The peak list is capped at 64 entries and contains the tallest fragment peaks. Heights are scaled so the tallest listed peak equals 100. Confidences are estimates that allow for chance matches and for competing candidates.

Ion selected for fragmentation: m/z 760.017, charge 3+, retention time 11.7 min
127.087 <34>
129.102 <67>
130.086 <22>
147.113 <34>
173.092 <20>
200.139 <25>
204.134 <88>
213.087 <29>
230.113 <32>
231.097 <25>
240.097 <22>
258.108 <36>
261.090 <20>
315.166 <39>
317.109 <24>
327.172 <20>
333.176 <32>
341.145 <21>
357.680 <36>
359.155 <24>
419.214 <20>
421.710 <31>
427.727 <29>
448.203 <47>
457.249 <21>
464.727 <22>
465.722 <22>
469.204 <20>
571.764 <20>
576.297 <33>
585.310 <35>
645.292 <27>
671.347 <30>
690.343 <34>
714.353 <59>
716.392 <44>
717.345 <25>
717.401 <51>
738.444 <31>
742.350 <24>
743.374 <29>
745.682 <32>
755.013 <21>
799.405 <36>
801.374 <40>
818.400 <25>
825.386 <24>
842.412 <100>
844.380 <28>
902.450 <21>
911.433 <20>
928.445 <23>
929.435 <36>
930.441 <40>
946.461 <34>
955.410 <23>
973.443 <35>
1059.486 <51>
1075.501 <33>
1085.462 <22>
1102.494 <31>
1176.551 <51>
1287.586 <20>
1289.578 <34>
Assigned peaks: y1 147.113, y2 204.134, y3 333.176, y4 448.203, y5 576.297, y6 690.343, y7 818.400, y8 946.461, y9 1075.501, y10 1176.551, b4 585.310, b5 714.353, b5^2+ 357.680, b6 842.412, b6^2+ 421.710, b8 1102.494, y1-18 129.102, y1-17 130.086, y3-18 315.166, y7-17 801.374, y8-18 928.445, y8-17 929.435, y8-18^2+ 464.727, y11-18 1287.586, b6-17 825.386, b8-17 1085.462, internal ET-18 213.087, internal QE-28 230.113, internal ET 231.097, internal QE-18 240.097, internal QE 258.108, internal ME 261.090, internal TEQ-18 341.145, internal TEQ 359.155, y8-17 13C 930.441
Shortlist: {"[+43.0058]-RKQEEQMETEQQNKDEGK": "99%"}
Chemical formula: C89H148N30O38S; Calculated monoisotopic mass: 2277.0292 Da; Explained intensity: 61%; From protein: PC4 and SFRS1-interacting protein (PSIP1, O75475); Position in protein: 316-333; Precursor neutral mass: 2277.029 Da; Residues the ladder does not order: R1-E4, M7-E8

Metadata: The sample under study is from Homo sapiens. The digest was prepared with trypsin. Dissociation method: HCD.